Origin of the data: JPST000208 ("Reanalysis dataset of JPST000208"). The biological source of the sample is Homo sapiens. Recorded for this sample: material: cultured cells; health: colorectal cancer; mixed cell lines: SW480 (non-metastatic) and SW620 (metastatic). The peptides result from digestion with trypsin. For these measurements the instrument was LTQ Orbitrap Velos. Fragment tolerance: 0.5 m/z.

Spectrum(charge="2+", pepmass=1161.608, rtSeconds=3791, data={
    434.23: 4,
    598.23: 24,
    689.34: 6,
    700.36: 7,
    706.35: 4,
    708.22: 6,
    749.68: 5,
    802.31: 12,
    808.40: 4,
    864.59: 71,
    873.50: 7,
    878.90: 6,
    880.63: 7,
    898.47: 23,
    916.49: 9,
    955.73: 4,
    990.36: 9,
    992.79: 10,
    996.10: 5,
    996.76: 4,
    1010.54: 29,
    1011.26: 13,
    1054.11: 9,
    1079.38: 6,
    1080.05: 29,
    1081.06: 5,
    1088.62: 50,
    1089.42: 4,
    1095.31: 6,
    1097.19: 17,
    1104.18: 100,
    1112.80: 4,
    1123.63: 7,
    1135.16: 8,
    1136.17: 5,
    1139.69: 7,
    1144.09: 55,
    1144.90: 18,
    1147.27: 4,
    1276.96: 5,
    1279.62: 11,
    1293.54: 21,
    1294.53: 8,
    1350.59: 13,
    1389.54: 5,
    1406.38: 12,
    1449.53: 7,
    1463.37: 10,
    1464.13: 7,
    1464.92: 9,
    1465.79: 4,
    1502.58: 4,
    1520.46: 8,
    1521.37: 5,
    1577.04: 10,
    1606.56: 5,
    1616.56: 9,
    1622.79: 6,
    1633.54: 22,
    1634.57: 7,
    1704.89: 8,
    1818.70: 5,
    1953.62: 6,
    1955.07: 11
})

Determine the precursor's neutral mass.
Evaluating 2 × (m/z − 1.00728) gives 2321.201 Da.

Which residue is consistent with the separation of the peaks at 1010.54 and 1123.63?
Between the peaks lies a gap of 113.09, matching leucine or isoleucine (L/I), for which the residue mass is 113.08.

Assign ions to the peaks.
- y6, 689.34
- y7 +I, 802.31
- y8 +A, 873.50
- y9 +H, 1010.54
- y10 +I, 1123.63
- y12 +GL, 1293.54
- y18 2+, 955.73
- b6, 598.23
- b9 +C[Carbamidomethyl]GT, 916.49
- b14, 1449.53
- b15 +A, 1520.46
- b16 +I, 1633.54
- b17 +A, 1704.89
- b18 +N, 1818.70
- b21 2+ +NKD, 1088.62
- y13-NH3, 1389.54
- y21-H2O 2+, 1097.19
- b10-H2O, 1011.26
- b15-H2O, 1502.58
- b16-NH3, 1616.56
- y17 2+ or b9-H2O, 898.47
- b15 iso1, 1521.37
- b16 iso1, 1634.57

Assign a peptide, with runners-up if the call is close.
[Gln->pyro-Glu]-QTISNAC[Carbamidomethyl]GTIGLIHAIANNKDK (prob. 99%)